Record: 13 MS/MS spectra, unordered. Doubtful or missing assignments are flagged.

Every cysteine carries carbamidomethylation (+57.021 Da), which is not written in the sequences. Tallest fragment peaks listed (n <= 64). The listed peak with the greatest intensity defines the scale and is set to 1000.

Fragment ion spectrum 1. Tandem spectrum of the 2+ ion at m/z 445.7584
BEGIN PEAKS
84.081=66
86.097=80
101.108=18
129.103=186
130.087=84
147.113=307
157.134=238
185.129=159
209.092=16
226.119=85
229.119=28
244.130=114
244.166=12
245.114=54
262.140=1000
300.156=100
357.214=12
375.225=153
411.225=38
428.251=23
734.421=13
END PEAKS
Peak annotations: none
Possible sequences: unidentified

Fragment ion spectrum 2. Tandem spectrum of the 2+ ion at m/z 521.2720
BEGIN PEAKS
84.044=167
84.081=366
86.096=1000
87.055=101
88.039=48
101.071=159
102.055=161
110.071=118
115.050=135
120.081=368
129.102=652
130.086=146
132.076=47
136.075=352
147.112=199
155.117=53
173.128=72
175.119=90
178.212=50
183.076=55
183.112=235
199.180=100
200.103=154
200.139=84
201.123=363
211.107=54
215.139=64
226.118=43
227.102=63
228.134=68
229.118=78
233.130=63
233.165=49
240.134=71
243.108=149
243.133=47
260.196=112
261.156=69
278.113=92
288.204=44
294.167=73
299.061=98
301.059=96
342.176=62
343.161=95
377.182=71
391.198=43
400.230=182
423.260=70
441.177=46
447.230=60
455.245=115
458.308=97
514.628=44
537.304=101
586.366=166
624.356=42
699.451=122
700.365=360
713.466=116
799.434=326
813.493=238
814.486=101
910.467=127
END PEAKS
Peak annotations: {"imm(Q-NH3)": 84.044, "imm(K-NH3)": 84.081, "imm(L/I)": 86.096, "imm(N)": 87.055, "imm(Q)": 101.071, "y1-H2O": 129.102, "y1-NH3": 130.086, "imm(Y)": 136.075, "y1": 147.112, "y2": 260.196, "y5-NH3^2+": 342.176, "int. VYN": 377.182, "int. QVY": 391.198, "y3": 423.260, "int. YNY": 441.177, "y4": 537.304, "y5": 700.365, "y6": 799.434, "y7-NH3": 910.467}
Possible sequences:
1. [+42.0106]-AQVYNYLK via the M+1 peak	55%
2. [+42.0106]-AQ[+0.9840]VYNYLK	35%
A deamidated peptide is hard to tell from a heavier isotope of the unmodified one.

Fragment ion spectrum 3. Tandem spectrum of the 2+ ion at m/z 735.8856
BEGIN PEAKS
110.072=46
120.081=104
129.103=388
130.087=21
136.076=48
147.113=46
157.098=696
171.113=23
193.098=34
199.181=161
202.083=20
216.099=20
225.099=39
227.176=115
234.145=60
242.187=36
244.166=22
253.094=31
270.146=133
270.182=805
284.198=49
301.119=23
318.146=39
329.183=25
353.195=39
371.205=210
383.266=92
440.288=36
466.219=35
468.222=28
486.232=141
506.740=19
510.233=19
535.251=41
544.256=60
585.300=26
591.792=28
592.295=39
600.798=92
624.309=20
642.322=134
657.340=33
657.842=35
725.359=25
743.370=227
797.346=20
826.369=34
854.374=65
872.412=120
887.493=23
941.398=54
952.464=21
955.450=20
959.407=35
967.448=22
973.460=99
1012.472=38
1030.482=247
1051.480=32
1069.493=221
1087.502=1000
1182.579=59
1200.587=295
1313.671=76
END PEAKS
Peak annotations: {"imm(H)": 110.072, "y1-H2O": 129.103, "y1-NH3": 130.087, "y1": 147.113, "int. GV": 157.098, "int. LG": 171.113, "int. LL-CO": 199.181, "int. GGT": 216.099, "int. HS": 225.099, "int. LL": 227.176, "y2": 234.145, "int. DH": 253.094, "int. LLG": 284.198, "int. LGGT": 329.183, "y3-H2O": 353.195, "y3": 371.205, "y4-H2O": 468.222, "y4": 486.232, "y10-H2O^2+": 506.740, "y11-H2O^2+": 535.251, "y11^2+": 544.256, "y5": 585.300, "y12-H2O^2+": 591.792, "y12-H2O^2+ 13C": 592.295, "y12^2+": 600.798, "y6-H2O": 624.309, "y6": 642.322, "y13^2+": 657.340, "y13^2+ 13C": 657.842, "y7-H2O": 725.359, "y7": 743.370, "y8": 872.412, "y9-H2O": 955.450, "y9": 973.460, "y10-H2O": 1012.472, "y10": 1030.482, "y11-H2O": 1069.493, "y11": 1087.502, "y12-H2O": 1182.579, "y12": 1200.587, "y13": 1313.671}
Possible sequences:
1. [+42.0106]-ILLGGTETGVDHSK via the M+2 peak	90%
Calculated monoisotopic mass: 1467.7569 Da | Order not fixed by the main ion series: none

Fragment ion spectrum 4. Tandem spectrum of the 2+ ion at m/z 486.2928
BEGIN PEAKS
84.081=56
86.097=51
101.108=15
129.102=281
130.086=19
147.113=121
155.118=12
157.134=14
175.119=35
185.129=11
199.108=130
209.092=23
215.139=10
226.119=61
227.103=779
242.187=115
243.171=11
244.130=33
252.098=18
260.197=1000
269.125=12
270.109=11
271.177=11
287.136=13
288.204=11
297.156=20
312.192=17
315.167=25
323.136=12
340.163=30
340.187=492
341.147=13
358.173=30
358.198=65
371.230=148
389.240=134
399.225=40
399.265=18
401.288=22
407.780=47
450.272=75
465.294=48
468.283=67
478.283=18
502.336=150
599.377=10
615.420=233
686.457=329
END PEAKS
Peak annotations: {"imm(K-NH3)": 84.081, "imm(L/I)": 86.097, "imm(K)": 101.108, "y1-H2O": 129.102, "y1-NH3": 130.086, "y1": 147.113, "int. AL-CO": 157.134, "int. AL": 185.129, "y2-H2O": 242.187, "y2-NH3": 243.171, "y2": 260.197, "y7-NH3^2+": 399.265, "y7^2+": 407.780, "y4": 502.336, "y5": 615.420, "y6": 686.457}
Possible sequences:
1. [+42.0106]-N[+0.9840]KALKNLK	90%
Calculated monoisotopic mass: 970.5811 Da | Mass error: -10.4 ppm | Order not fixed by the main ion series: K5-N6

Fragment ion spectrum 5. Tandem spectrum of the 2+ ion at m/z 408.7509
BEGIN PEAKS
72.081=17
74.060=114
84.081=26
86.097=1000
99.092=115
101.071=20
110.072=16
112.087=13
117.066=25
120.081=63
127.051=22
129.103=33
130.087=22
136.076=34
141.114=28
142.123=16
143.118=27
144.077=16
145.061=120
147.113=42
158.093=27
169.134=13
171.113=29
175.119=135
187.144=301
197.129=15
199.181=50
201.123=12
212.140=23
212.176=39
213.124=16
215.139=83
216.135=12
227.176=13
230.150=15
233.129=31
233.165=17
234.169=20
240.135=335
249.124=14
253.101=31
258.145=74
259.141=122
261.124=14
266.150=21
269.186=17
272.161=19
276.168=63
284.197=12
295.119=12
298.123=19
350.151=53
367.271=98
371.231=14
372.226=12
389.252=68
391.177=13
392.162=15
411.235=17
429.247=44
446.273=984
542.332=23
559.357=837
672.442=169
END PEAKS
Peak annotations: {"imm(T)": 74.060, "imm(L/I)": 86.097, "imm(R-NH3)": 112.087, "int. IG-CO": 143.118, "y1-NH3": 158.093, "int. IG": 171.113, "y1": 175.119, "int. IT-CO": 187.144, "int. IT-H2O": 197.129, "int. II-CO": 199.181, "int. IT": 215.139, "int. II": 227.176, "y2-NH3": 259.141, "int. GIT": 272.161, "y2": 276.168, "int. IIG": 284.197, "y3-NH3": 372.226, "y3": 389.252, "y4-NH3": 429.247, "y4": 446.273, "y5-NH3": 542.332, "y5": 559.357, "y6": 672.442}
Possible sequences:
1. [+42.0106]-TIIGITR via the M+1 peak	90%
Calculated monoisotopic mass: 814.4913 Da | Order not fixed by the main ion series: none

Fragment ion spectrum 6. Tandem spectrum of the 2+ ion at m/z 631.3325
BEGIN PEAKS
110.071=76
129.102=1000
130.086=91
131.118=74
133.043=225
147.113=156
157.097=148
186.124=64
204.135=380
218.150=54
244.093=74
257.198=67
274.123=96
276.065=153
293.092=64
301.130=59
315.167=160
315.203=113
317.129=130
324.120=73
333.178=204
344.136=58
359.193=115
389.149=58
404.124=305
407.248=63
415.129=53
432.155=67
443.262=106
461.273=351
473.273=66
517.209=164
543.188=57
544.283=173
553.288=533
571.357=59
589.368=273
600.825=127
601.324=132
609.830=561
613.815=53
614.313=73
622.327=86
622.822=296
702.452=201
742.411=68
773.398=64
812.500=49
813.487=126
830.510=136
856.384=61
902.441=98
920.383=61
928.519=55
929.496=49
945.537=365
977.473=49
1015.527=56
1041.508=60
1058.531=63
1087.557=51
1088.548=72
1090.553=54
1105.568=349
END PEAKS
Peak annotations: {"y1-H2O": 129.102, "y1-NH3": 130.086, "imm(C(cam))": 133.043, "y1": 147.113, "y2-H2O": 186.124, "y2": 204.135, "int. DQ": 244.093, "int. KK": 257.198, "int. CD": 276.065, "y3-H2O": 315.167, "y3": 333.178, "int. CDQ": 404.124, "y7-NH3^2+": 407.248, "y4-H2O": 443.262, "y4": 461.273, "y8^2+": 473.273, "int. CDQL": 517.209, "y9-H2O^2+": 544.283, "y9^2+": 553.288, "y5-H2O": 571.357, "y5": 589.368, "parent-NH3^2+": 622.327, "parent-NH3^2+ 13C": 622.822, "y6": 702.452, "y7-H2O": 812.500, "y7-NH3": 813.487, "y7": 830.510, "y8": 945.537, "y9-H2O": 1087.557, "y9-NH3": 1088.548, "y9": 1105.568}
Possible sequences:
1. [+42.0106]-ICDQLKKEGK via the M+1 peak	90%
Calculated monoisotopic mass: 1259.6544 Da | Order not fixed by the main ion series: none

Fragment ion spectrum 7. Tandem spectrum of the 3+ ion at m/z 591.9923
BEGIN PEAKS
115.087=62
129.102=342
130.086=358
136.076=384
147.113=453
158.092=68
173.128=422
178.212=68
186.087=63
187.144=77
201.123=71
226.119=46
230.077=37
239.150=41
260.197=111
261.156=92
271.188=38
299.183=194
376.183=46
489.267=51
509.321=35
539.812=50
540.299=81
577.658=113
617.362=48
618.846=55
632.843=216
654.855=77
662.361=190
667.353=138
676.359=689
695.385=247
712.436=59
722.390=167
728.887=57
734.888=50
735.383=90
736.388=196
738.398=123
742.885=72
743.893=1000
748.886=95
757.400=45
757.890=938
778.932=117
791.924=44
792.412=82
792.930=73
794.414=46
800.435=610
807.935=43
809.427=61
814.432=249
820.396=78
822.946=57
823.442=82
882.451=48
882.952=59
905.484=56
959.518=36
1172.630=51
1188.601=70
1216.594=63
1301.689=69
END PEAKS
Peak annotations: none
Possible sequences: none found

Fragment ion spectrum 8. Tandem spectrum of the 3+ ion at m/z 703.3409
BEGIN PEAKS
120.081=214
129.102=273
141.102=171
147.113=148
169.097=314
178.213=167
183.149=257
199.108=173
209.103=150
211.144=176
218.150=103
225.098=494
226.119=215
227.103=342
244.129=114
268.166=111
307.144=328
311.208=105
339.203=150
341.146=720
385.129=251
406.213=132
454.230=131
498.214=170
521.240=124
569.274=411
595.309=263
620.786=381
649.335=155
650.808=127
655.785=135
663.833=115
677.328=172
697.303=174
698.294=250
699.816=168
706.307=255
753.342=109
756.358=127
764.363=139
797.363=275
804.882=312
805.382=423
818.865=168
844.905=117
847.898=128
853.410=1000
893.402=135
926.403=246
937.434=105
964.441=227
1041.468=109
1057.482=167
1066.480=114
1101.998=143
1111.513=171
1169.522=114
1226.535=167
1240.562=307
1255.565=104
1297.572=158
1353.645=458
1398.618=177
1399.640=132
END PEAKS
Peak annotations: none
Possible sequences: none found

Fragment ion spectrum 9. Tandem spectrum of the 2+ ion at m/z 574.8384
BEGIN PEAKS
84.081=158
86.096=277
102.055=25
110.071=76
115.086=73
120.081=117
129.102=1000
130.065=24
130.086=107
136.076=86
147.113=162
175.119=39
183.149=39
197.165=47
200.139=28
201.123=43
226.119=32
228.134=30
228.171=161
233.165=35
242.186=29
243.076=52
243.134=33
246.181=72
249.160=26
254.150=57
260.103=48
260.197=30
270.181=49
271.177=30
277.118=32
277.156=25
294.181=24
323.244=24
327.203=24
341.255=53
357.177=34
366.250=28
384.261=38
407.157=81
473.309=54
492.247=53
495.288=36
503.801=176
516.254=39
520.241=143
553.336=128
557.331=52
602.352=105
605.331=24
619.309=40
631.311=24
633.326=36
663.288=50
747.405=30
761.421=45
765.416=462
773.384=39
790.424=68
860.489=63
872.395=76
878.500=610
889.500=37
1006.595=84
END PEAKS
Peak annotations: {"imm(K-NH3)": 84.081, "imm(L/I)": 86.096, "imm(E)": 102.055, "y1-H2O": 129.102, "y1-NH3": 130.086, "imm(Y)": 136.076, "y1": 147.113, "int. NI-CO": 200.139, "int. NI": 228.134, "y2-H2O": 228.171, "a2": 242.186, "y2": 246.181, "int. IY-CO": 249.160, "b2": 270.181, "int. IY": 277.156, "int. NIV": 327.203, "y3-H2O": 341.255, "int. ENI": 357.177, "int. YEN": 407.157, "y4": 473.309, "y8-NH3^2+": 495.288, "y8^2+": 503.801, "int. IYEN": 520.241, "y5": 602.352, "y6-H2O": 747.405, "y6": 765.416, "y7-H2O": 860.489, "y7": 878.500, "y8": 1006.595}
Possible sequences:
1. [+42.0106]-VKIYENIVK via the M+1 peak	99%
Calculated monoisotopic mass: 1146.6649 Da | Order not fixed by the main ion series: N6-I7

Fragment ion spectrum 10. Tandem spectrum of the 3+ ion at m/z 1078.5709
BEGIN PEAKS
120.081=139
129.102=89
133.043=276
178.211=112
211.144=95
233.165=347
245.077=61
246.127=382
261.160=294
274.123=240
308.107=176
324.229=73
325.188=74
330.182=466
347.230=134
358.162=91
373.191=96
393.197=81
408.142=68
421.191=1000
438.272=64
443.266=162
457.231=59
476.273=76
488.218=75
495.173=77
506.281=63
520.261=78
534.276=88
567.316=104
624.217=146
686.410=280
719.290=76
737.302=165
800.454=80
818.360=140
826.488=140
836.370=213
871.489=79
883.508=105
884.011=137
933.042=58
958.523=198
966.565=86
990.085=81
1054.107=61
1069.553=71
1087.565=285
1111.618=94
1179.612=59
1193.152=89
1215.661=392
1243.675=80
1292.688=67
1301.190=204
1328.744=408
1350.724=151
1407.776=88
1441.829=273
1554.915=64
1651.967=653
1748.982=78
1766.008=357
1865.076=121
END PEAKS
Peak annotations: {"imm(F)": 120.081, "y1-H2O": 129.102, "imm(C(cam))": 133.043, "int. PI": 211.144, "a2": 233.165, "int. DE": 245.077, "int. CI-CO": 246.127, "b2": 261.160, "int. CI": 274.123, "int. FC": 308.107, "int. PII": 324.229, "int. NPI": 325.188, "y3": 347.230, "int. DEL": 358.162, "int. CIV": 373.191, "a3": 393.197, "int. YDE": 408.142, "b3": 421.191, "int. NPII": 438.272, "int. DELV": 457.231, "y4": 476.273, "int. CIVD": 488.218, "int. DTYD": 495.173, "a4": 506.281, "int. FCIV": 520.261, "b4": 534.276, "y6": 686.410, "y7": 800.454, "y15^2+": 826.488, "y8": 871.489, "y16^2+": 883.508, "y16^2+ 13C": 884.011, "y17^2+": 933.042, "y9": 958.523, "y19^2+": 1054.107, "y10-H2O": 1069.553, "y10": 1087.565, "y20^2+": 1111.618, "y21^2+": 1193.152, "y11": 1215.661, "y22^2+": 1243.675, "y23-NH3^2+": 1292.688, "y23^2+": 1301.190, "y12": 1328.744, "y24^2+": 1350.724, "y13": 1441.829, "y14": 1554.915, "y15": 1651.967, "y16-NH3": 1748.982, "y16": 1766.008, "y17": 1865.076}
Possible sequences:
1. IFCIVDTYDELVNPIIIKESANPLETVK	99%
Calculated monoisotopic mass: 3232.6941 Da | Mass error: -1.0 ppm | Order not fixed by the main ion series: I1-F2, E10-L11, P23-L24, T26-K28

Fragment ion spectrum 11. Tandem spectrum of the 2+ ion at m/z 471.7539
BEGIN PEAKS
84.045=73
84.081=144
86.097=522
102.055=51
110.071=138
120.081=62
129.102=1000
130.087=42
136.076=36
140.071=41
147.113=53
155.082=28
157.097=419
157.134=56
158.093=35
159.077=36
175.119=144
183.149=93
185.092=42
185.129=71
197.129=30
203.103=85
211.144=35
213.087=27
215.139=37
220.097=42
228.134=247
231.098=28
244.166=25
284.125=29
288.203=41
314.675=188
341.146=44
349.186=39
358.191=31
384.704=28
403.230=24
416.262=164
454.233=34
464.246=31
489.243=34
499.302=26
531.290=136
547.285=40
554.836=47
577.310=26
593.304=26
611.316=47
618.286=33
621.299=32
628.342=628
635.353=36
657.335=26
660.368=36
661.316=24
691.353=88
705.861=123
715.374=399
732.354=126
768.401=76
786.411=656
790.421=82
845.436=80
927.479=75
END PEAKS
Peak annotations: {"imm(Q-NH3)": 84.045, "imm(L/I)": 86.097, "int. SP-CO": 157.097, "y1-NH3": 158.093, "int. AS": 159.077, "y1": 175.119, "int. SP": 185.092, "int. PD": 213.087, "y2": 288.203, "y5^2+": 314.675, "int. PDQ": 341.146, "y6-H2O^2+": 349.186, "y6^2+": 358.191, "y7-H2O^2+": 384.704, "y3": 416.262, "int. PDQI": 454.233, "y4": 531.290, "y5-NH3": 611.316, "y5": 628.342, "y6": 715.374, "y7-H2O": 768.401, "y7": 786.411}
Possible sequences:
1. [+42.0106]-IASPDQIR via the M+1 peak	90%
Calculated monoisotopic mass: 940.4978 Da | Order not fixed by the main ion series: none

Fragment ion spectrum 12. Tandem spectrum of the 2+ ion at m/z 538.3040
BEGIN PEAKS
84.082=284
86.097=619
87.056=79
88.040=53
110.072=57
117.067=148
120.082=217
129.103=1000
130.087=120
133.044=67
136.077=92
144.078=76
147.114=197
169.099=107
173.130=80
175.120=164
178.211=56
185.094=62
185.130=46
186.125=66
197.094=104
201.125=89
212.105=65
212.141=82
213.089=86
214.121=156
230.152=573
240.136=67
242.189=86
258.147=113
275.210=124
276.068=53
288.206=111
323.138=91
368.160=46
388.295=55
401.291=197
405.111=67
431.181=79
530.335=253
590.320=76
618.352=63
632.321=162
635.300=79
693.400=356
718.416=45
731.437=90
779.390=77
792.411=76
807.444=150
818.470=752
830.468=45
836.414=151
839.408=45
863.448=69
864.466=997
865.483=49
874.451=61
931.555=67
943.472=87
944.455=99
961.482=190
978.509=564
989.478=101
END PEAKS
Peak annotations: none
Possible sequences: no peptide assigned

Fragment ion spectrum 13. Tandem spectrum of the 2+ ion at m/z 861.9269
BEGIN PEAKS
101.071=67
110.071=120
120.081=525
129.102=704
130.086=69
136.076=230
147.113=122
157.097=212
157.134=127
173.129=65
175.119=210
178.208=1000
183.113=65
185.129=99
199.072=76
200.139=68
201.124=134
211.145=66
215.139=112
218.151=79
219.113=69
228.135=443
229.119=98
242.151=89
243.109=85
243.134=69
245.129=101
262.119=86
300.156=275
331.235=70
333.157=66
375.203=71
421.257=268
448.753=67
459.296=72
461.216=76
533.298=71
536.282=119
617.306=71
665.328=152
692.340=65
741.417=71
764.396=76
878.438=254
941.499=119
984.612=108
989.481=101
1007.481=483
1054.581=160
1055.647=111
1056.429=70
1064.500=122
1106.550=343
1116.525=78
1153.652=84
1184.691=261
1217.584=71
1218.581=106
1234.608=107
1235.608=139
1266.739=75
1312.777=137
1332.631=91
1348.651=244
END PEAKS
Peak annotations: {"imm(Q)": 101.071, "imm(F)": 120.081, "y1": 175.119, "int. AFN": 333.157, "y3": 421.257, "int. AFNQ": 461.216, "y4": 536.282, "y5": 665.328, "y6": 764.396, "y7": 878.438, "y8": 1007.481, "y9": 1106.550, "y10-NH3": 1217.584, "y10-NH3 13C": 1218.581, "y10": 1234.608, "y10 13C": 1235.608, "y11": 1348.651}
Possible sequences:
1. [+42.0106]-IAFNQVENVEDFVR via the M+1 peak	95%
Calculated monoisotopic mass: 1720.8420 Da | Order not fixed by the main ion series: I1-F3, F12-V13

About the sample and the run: Derived from Borreliella burgdorferi.